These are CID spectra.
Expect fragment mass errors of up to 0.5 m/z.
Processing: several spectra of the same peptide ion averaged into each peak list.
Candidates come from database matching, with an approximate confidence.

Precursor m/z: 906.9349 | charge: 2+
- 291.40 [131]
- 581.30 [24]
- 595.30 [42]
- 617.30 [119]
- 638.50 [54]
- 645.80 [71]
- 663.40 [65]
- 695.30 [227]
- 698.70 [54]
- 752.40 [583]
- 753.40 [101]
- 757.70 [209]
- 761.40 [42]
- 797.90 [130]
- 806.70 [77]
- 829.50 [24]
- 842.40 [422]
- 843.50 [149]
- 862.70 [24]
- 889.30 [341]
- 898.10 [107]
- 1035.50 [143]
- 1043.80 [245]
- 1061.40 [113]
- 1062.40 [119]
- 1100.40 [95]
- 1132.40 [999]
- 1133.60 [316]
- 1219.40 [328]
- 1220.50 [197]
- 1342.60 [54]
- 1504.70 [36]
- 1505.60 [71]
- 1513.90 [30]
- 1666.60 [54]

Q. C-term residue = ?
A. K, that is, lysine.

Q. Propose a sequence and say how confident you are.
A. SLVFM[Oxidation]SPPWGGPSYSGK [0.99]

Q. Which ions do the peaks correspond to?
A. y11 1132.40, y8 752.40, y12 1219.40, y11 13C 1133.60, y7 695.30, y14++ 757.70, y12 13C 1220.50, y10 1035.50, y3 291.40, y15-H2O++ 797.90, b9 1061.40, prec-H2O++ 898.10, y8 13C 753.40, b10-H2O 1100.40, y15++ 806.70, b14-NH3 1505.60, b6-H2O 663.40, b13-NH3 1342.60, y6 638.50, b16 1666.60, b7-NH3 761.40, b14-H2O 1504.70

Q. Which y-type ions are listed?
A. y3, y6, y7, y8, y10, y11, y12, y14 and y15.

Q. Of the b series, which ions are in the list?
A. b9 and b16.

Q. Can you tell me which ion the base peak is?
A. m/z 1132.40 is y11: the last 11 residues (PPWGGPSYSGK), charge 1+.